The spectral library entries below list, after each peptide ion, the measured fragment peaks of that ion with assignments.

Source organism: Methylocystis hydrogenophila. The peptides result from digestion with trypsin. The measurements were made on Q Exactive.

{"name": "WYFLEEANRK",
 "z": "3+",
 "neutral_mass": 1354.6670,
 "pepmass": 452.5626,
 "peakList": [[102.0555,326,"Imm-E"],[120.0811,798,"Imm-F"],[129.1023,145,"y1-H2O"],[130.0652,235],[132.0809,381],[136.0758,414,"Imm-Y"],[147.1128,77,"y1"],[156.0807,73],[159.0917,996,"Imm-W"],[170.0601,999],[175.1194,101],[215.1399,90,"int. LE-CO"],[232.1130,89],[233.1650,383,"int. FL-CO"],[243.1335,80,"int. LE"],[244.6504,94,"y4^2"],[261.1600,143,"int. FL"],[283.1443,411,"int. YF-CO"],[300.1656,105,"y5-H2O^2"],[305.1285,258],[311.1389,283,"int. YF"],[322.1553,270,"a2"],[333.1228,148],[350.1493,80,"b2"],[364.6882,167,"y6-H2O^2"],[373.6930,121,"y6^2"],[417.2567,195,"y3"],[430.2346,266,"y7^2"],[446.8870,95,"precursor-NH3^3"],[480.1926,118],[488.2947,404,"y4"],[489.2326,82],[503.7694,273,"y8^2"],[575.2938,188],[585.3018,198,"y9^2"],[599.3253,91,"y5-H2O"],[617.3369,500,"y5"],[728.3660,108,"y6-H2O"],[746.3792,655,"y6"],[859.4636,400,"y7"]]}
Confidence: firm

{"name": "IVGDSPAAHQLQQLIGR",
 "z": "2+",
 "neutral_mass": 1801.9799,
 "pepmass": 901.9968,
 "peakList": [[129.1024,116],[175.1190,201,"y1"],[185.1650,299,"a2"],[213.1600,152,"b2"],[232.1404,376,"y2"],[345.2242,157,"y3"],[458.3102,118,"y4"],[461.2701,162],[511.2170,114],[546.8188,141,"y9^2"],[573.3358,269],[586.3695,177,"y5"],[666.3809,874,"y12^2"],[670.3763,134],[675.8503,123],[709.8969,999,"y13^2"],[711.3688,105,"b8"],[714.4270,229,"y6"],[795.9209,668,"y15^2"],[827.5115,309,"y7"],[845.4538,325,"y16^2"],[848.4278,167,"b9"],[852.4127,112],[872.4461,343],[884.4893,125],[892.9932,300,"precursor-H2O^2"],[893.4898,438,"precursor-NH3^2"],[955.5706,461,"y8"],[967.4340,173],[976.4846,141,"b10"],[1058.5236,145],[1089.5718,121,"b11"],[1092.6273,693,"y9"],[1095.5282,125],[1163.6676,269,"y10"],[1234.7104,119,"y11"],[1255.7106,183],[1331.7548,545,"y12"],[1418.7643,119],[1590.8317,232,"y15"]]}
Confidence: firm